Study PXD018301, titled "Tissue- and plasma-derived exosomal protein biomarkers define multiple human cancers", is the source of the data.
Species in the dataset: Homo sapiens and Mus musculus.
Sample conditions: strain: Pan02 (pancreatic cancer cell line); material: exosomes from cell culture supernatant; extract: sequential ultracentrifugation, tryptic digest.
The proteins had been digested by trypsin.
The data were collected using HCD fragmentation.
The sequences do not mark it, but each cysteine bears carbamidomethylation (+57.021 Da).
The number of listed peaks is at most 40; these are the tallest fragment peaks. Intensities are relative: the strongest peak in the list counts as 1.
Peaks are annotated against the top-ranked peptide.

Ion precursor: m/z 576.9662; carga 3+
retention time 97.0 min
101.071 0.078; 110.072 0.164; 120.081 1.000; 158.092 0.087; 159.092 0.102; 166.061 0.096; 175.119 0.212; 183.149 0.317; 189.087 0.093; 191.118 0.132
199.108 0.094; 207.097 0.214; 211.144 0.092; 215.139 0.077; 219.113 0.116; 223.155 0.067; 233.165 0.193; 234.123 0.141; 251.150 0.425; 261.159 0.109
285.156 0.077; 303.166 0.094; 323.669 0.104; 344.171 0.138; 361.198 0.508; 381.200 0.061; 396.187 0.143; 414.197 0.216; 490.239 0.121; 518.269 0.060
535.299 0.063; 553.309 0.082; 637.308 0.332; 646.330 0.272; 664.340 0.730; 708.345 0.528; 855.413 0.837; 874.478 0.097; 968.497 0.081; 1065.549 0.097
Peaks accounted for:
mz,ion
175.119,y1 +R
361.198,y2 +W
490.239,y3 +E
637.308,y4 +F
708.345,y5 +A
855.413,y6 +F
968.497,y7 +L
1065.549,y8 +P
251.150,b2 +LH
664.340,b6
381.200,b7 2+ +P
874.478,b8 +L
158.092,y1-NH3
344.171,y2-NH3
518.269,b5-H2O
646.330,b6-H2O
323.669,b6-H2O 2+
223.155,a2
183.149,internal-PL-CO
189.087,internal-TS
191.118,internal-FA-CO
199.108,internal-PT
211.144,internal-PL
219.113,internal-FA
233.165,internal-LF-CO
261.159,internal-LF
414.197,internal-PTSQ
101.071,Imm-Q
110.072,Imm-H
120.081,Imm-F
159.092,Imm-W
Possible peptides:
  LHPTSQPLFAFEWR	high
PTMs: none | Calculated monoisotopic mass: 1727.8784 Da | Precursor mass error: -0.9 ppm | Cleavages seen: 9 of 13 | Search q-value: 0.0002